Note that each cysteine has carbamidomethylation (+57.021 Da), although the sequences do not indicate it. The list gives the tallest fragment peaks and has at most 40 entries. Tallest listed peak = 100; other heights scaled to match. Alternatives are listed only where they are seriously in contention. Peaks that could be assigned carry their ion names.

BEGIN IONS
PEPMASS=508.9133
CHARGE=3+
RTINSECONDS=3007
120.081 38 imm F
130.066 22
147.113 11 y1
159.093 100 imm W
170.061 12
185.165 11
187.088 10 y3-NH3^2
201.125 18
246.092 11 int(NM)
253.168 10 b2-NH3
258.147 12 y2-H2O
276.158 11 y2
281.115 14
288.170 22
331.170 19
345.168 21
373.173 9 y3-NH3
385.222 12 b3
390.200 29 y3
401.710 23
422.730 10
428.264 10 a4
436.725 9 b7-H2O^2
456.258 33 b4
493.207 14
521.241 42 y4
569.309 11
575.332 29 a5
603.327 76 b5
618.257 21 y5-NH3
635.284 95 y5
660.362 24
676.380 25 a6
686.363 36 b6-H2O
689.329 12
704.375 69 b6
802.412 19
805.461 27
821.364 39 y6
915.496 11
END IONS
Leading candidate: LRDAFTWNMNEK (confidence 99%)
Modified residues: none
Elemental formula: C67H101N19O20S
Monoisotopic mass: 1523.7191 Da
Precursor error: -0.7 ppm
Cleavages seen: 9 of 11
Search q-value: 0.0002
Protein match: SWI/SNF-related matrix-associated actin-dependent regulator of chromatin subfamily B member 1 (SMARCB1, Q12824)
Protein's organism: Homo sapiens
Order taken from the database: L1-D3

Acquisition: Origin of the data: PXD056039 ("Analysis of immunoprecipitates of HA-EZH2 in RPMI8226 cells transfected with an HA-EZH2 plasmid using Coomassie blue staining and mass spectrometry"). The sample was obtained from Homo sapiens. Conditions of this sample: strain: RPMI8226; material: myeloma cell line immunoprecipitate; genotype: transfected with HA-EZH2 plasmid; treatment: anti-HA immunoprecipitation (bait HA-EZH2); extract: anti-HA immunoprecipitate, SDS-PAGE gel band, trypsin digest. Enzymatic digestion was performed using trypsin. How were the spectra acquired? On LTQ Orbitrap, using HCD.